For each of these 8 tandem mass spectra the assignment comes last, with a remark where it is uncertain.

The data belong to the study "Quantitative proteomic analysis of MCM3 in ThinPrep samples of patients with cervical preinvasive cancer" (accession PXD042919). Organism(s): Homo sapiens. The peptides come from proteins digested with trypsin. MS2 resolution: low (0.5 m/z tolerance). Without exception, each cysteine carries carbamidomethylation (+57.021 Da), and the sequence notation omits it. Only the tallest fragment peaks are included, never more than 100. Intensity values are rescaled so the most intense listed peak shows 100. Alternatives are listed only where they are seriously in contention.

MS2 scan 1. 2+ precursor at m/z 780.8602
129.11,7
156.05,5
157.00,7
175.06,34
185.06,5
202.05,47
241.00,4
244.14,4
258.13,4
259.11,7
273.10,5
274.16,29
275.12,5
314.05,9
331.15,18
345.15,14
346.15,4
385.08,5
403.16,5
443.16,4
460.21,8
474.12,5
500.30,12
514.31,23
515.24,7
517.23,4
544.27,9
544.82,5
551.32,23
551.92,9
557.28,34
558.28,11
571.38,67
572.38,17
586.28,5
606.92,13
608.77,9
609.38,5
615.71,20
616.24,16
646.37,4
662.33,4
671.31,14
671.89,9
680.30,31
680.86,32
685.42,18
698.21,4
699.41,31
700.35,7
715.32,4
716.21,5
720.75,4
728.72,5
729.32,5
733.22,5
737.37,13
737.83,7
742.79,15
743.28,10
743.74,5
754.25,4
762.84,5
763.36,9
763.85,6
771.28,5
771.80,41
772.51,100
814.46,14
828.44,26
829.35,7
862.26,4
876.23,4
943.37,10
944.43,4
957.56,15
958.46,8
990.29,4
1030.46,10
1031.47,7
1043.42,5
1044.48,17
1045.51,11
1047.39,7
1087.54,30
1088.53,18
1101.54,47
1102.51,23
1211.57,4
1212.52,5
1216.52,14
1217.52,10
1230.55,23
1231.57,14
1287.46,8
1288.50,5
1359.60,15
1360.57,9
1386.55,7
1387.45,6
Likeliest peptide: SNEEGSEEKGPE(+14.02)VR
Certainty: 75%
Could also be: SNEEGSEE(+14.02)KGPEVR, probability 10%; something unlisted, probability 15%
Protein match: 14-3-3 protein sigma (SFN, P31947)
Explained peaks for the leading candidate: 571.38 -> y5, 202.05 -> b2, 1101.54 -> y10, 771.80 -> parent-H2O++, 175.06 -> y1, 680.30 -> y12++, 699.41 -> y6, 274.16 -> y2, 828.44 -> y7, 1102.51 -> y10 isotope, 514.31 -> y4, 1230.55 -> y11, 551.32 -> y10++, 615.71 -> y11++, 331.15 -> b3, 1044.48 -> y9, 572.38 -> y5 isotope, 1359.60 -> y12, 957.56 -> y8, 671.31 -> y12-H2O++, 1231.57 -> y11 isotope, 606.92 -> y11-H2O++, 737.37 -> y13++, 1045.51 -> y9 isotope, 1030.46 -> b10-NH3, 314.05 -> b3-NH3, 1360.57 -> y12 isotope, 1287.46 -> b12, 958.46 -> y8 isotope, 460.21 -> b4, 700.35 -> y6 isotope, 829.35 -> y7 isotope, 1047.39 -> b10, 157.00 -> y1-H2O, 1386.55 -> b13, 1031.47 -> b10-NH3 isotope, 515.24 -> y4 isotope, 1387.45 -> b13 isotope, 586.28 -> b6-H2O, 185.06 -> b2-NH3, 1288.50 -> b12 isotope, 716.21 -> b7-NH3, 1212.52 -> y11-H2O, 733.22 -> b7, 443.16 -> b4-NH3, 715.32 -> b7-H2O, 517.23 -> b5, 990.29 -> b9, 862.26 -> b8

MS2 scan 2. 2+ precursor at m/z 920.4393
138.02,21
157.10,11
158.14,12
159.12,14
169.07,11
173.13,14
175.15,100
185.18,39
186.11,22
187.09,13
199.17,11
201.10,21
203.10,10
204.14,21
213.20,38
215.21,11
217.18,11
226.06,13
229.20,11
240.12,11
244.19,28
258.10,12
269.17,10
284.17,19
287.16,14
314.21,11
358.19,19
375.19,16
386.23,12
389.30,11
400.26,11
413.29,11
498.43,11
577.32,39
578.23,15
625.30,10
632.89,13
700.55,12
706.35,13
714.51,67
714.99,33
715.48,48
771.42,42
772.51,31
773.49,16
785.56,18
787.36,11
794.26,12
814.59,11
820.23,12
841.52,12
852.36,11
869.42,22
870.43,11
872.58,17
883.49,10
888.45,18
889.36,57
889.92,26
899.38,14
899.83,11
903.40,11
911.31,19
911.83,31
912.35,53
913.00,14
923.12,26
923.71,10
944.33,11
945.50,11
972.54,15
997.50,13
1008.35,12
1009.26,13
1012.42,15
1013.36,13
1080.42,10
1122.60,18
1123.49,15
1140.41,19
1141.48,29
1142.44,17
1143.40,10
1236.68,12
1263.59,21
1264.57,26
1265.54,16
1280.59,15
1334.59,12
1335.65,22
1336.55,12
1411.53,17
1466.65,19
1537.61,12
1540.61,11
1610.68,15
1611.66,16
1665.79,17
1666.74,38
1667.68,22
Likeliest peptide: VLAEMRE(+14.02)QYEAMAER
Certainty: 90%
Formula: C77H126N22O26S2
Matched intensity: 36%
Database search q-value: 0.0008
Protein match: Keratin, type I cytoskeletal 13 (KRT13, P13646)
Explained peaks: 175.15 -> y1, 714.51 -> y11++, 912.35 -> parent-NH3++, 185.18 -> a2, 577.32 -> y5, 213.20 -> b2, 911.83 -> parent-H2O++, 869.42 -> y7, 1263.59 -> b10, 1140.41 -> y9, 284.17 -> b3, 358.19 -> y3-NH3, 1665.79 -> b14, 1611.66 -> y13-NH3 isotope, 375.19 -> y3, 1610.68 -> y13-NH3, 578.23 -> y5 isotope, 287.16 -> y2-NH3, 997.50 -> y8, 706.35 -> y6, 1334.59 -> b11, 158.14 -> y1-NH3, 700.55 -> b6, 413.29 -> b4, 852.36 -> y7-NH3, 157.10 -> y1-H2O, 870.43 -> y7 isotope, 814.59 -> y13++

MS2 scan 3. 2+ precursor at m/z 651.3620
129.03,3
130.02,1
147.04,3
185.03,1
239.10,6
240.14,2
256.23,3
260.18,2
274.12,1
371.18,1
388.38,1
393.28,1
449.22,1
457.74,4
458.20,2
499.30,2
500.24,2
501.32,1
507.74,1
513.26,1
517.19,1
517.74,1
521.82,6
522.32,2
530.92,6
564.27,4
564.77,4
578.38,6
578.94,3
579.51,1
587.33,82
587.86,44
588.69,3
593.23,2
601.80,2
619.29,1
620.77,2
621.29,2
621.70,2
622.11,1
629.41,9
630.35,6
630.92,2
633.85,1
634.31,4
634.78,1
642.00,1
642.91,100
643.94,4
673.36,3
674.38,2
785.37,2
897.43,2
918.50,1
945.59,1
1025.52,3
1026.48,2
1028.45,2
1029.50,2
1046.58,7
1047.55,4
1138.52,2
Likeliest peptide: VRTE(+14.02)EREQIK
Certainty: 65%
Could also be: VRTEE(+14.02)REQIK, probability 25%
Explained peaks for the leading candidate: 629.41 -> b5, 1046.58 -> y8, 578.38 -> b9++, 521.82 -> b8++, 239.10 -> b2-NH3, 1047.55 -> y8 isotope, 129.03 -> y1-H2O, 1025.52 -> b8-NH3, 256.23 -> b2, 673.36 -> y5, 147.04 -> y1, 601.80 -> y9++, 1029.50 -> y8-NH3, 1028.45 -> y8-H2O, 1026.48 -> b8-NH3 isotope, 674.38 -> y5 isotope

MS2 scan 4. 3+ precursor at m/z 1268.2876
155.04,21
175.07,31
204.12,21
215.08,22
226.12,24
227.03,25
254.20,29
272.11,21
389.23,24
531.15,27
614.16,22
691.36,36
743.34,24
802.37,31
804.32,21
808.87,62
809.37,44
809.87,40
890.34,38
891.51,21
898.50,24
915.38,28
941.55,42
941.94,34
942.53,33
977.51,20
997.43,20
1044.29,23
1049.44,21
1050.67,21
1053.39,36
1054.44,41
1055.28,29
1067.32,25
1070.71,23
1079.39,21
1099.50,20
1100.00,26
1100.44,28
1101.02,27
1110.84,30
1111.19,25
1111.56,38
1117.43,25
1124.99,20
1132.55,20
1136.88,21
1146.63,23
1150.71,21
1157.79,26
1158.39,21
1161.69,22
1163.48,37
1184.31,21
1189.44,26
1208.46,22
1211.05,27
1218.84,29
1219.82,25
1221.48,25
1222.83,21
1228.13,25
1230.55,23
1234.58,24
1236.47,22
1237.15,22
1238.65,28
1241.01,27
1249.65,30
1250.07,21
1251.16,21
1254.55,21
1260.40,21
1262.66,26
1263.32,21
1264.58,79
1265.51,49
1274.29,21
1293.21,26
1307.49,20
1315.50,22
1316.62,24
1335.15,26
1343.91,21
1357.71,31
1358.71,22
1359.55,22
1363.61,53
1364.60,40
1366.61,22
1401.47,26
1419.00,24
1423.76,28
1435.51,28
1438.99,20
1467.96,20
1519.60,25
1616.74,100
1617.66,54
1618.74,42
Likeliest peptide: GLTCSSITILSPKECEVFYPGVVTNNMICAGLDR isolated at M+1
Certainty: 99%
Formula: C163H265N43O53S4
Matched intensity: 31%
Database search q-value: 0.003
Protein match: Kallikrein-10 (KLK10, O43240)
Explained peaks: 1616.74 -> y15, 1264.58 -> y11, 808.87 -> y15++, 1617.66 -> y15 isotope, 1363.61 -> y12, 1265.51 -> y11 isotope, 1364.60 -> y12 isotope, 890.34 -> y23+++ or y16++, 1163.48 -> y10, 691.36 -> y6, 175.07 -> y1, 802.37 -> b8-H2O, 254.20 -> b3-H2O, 915.38 -> b9-H2O, 531.15 -> y5, 1335.15 -> y23++, 1519.60 -> y14, 1230.55 -> b12, 1161.69 -> b21-H2O++, 1222.83 -> y21++, 1049.44 -> y9, 804.32 -> y7, 272.11 -> b3

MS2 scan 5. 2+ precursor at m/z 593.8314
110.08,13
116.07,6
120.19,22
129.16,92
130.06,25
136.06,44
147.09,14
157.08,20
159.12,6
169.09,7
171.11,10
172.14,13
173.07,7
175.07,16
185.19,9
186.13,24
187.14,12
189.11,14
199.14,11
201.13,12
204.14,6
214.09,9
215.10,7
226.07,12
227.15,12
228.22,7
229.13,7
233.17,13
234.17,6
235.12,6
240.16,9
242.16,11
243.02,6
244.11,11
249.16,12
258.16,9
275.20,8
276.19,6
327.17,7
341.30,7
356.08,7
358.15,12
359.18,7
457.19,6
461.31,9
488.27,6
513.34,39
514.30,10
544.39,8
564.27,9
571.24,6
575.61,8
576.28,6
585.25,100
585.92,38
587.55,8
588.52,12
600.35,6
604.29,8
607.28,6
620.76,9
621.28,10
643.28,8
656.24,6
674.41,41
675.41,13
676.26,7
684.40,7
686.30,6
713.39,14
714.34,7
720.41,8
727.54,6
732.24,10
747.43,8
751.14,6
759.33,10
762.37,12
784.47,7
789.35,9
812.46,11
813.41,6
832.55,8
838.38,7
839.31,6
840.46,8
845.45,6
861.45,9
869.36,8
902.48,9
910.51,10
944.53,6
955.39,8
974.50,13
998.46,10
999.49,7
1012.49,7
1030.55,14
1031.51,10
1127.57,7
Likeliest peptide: RQLDSIVGER(+14.02)
Certainty: 75%
Could also be: RQLDSIVGE(+14.02)R, probability 15%
Explained peaks for the leading candidate: 585.25 -> parent-H2O++, 129.16 -> a1, 674.41 -> y6, 513.34 -> b4, 189.11 -> y1, 713.39 -> b6, 1030.55 -> y9, 172.14 -> y1-NH3, 675.41 -> y6 isotope, 358.15 -> y3-NH3, 812.46 -> b7, 998.46 -> b9, 1031.51 -> y9 isotope, 171.11 -> y1-H2O, 514.30 -> b4 isotope, 902.48 -> y8, 789.35 -> y7, 869.36 -> b8, 999.49 -> b9 isotope, 784.47 -> a7, 714.34 -> b6 isotope, 1012.49 -> y9-H2O, 457.19 -> y4-NH3, 600.35 -> b5, 813.41 -> b7 isotope

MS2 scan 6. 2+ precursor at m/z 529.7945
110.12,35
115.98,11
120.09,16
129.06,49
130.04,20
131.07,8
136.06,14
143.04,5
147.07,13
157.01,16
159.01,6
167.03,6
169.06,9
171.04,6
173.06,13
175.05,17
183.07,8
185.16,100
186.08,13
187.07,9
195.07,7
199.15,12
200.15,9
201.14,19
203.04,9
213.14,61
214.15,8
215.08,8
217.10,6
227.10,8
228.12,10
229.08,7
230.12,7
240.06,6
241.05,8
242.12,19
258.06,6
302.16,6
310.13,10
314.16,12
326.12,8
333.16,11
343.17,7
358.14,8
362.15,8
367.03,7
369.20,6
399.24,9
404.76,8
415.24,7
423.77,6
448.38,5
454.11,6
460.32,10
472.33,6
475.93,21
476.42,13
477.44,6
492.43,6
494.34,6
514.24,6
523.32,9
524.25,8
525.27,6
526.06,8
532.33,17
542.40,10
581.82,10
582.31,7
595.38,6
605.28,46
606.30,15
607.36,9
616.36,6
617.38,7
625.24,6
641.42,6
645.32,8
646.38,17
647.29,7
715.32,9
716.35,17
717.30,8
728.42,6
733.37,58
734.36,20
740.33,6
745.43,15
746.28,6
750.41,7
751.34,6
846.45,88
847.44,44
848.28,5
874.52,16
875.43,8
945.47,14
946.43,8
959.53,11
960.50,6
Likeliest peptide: VLLQEE(+14.02)GTR
Certainty: 85%
Could also be: something unlisted, probability 15%
Formula: C45H79N13O16
Matched intensity: 40%
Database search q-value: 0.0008
Protein match: Desmoplakin (DSP, P15924)
Explained peaks: 185.16 -> a2, 846.45 -> y7, 213.14 -> b2, 733.37 -> y6, 605.28 -> y5, 847.44 -> y7 isotope, 734.36 -> y6 isotope, 716.35 -> y6-NH3, 175.05 -> y1, 157.01 -> y1-H2O, 606.30 -> y5 isotope, 333.16 -> y3, 959.53 -> y8, 715.32 -> y6-H2O, 326.12 -> b3, 717.30 -> y6-NH3 isotope, 195.07 -> b2-H2O, 960.50 -> y8 isotope

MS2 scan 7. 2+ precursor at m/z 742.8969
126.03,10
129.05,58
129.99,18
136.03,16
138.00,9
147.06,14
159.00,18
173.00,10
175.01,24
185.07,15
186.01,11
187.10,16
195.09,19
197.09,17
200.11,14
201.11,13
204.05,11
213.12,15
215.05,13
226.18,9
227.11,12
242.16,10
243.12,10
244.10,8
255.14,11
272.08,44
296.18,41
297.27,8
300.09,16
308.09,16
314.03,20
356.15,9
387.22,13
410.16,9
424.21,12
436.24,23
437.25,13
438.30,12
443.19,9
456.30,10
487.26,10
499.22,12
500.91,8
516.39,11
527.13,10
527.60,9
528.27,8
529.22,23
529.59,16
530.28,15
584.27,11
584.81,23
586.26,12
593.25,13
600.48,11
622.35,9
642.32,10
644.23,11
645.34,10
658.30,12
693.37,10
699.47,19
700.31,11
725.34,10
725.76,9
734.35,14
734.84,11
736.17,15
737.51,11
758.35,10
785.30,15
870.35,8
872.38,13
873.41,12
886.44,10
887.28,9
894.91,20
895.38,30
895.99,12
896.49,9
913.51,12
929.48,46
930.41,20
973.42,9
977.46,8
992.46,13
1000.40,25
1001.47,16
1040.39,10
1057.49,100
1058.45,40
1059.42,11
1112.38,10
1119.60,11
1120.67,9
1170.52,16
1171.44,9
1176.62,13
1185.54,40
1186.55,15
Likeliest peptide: WLQGSQE(+14.02)LPREK
Certainty: 85%
Could also be: something unlisted, probability 15%
Formula: C66H105N19O20
Matched intensity: 29%
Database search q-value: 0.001
Explained peaks: 1057.49 -> y9, 129.05 -> y1-H2O, 272.08 -> a2, 1058.45 -> y9 isotope, 1185.54 -> y10, 1000.40 -> y8, 529.22 -> y4, 300.09 -> b2, 1001.47 -> y8 isotope, 1186.55 -> y10 isotope, 785.30 -> y6, 147.06 -> y1, 593.25 -> y10++, 913.51 -> y7, 642.32 -> y5, 410.16 -> b3-H2O

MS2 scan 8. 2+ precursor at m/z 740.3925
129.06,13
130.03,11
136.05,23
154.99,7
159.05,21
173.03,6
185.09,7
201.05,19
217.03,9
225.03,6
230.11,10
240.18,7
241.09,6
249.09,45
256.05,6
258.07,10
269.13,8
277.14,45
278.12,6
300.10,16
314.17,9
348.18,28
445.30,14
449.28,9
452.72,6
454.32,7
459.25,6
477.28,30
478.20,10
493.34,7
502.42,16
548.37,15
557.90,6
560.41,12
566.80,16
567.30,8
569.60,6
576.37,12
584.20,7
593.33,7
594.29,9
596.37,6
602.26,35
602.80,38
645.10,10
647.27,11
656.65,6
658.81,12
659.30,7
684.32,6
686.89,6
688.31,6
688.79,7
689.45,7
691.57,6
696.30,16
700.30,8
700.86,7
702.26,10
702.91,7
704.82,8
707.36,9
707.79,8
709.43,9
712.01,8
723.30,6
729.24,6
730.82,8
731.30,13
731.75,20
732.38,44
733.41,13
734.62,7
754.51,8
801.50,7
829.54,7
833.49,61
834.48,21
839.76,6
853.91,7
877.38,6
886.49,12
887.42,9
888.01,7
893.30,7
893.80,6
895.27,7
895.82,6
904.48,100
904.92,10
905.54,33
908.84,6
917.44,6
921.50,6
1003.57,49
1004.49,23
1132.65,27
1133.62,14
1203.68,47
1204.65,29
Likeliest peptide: YLAEVATGDDKK(+14.02)R
Certainty: 45%
Could also be: YLAEVATGDDK(+14.02)KR, probability 30%; YLAEVATGDDKKR(+14.02), probability 15%
Protein match: 14-3-3 protein sigma (SFN, P31947)
Explained peaks for the leading candidate: 904.48 -> y8, 833.49 -> y7, 1003.57 -> y9, 1203.68 -> y11, 249.09 -> a2, 277.14 -> b2, 732.38 -> y6, 602.80 -> y11++, 477.28 -> b4, 1204.65 -> y11 isotope, 348.18 -> b3, 1132.65 -> y10, 1004.49 -> y9 isotope, 834.48 -> y7 isotope, 502.42 -> y9++, 566.80 -> y10++, 548.37 -> a5, 445.30 -> y3, 1133.62 -> y10 isotope, 733.41 -> y6 isotope, 731.30 -> parent-H2O++, 658.81 -> y12++, 560.41 -> y4, 886.49 -> y8-H2O, 576.37 -> b5, 647.27 -> b6, 478.20 -> b4 isotope, 449.28 -> a4, 459.25 -> b4-H2O, 452.72 -> y8++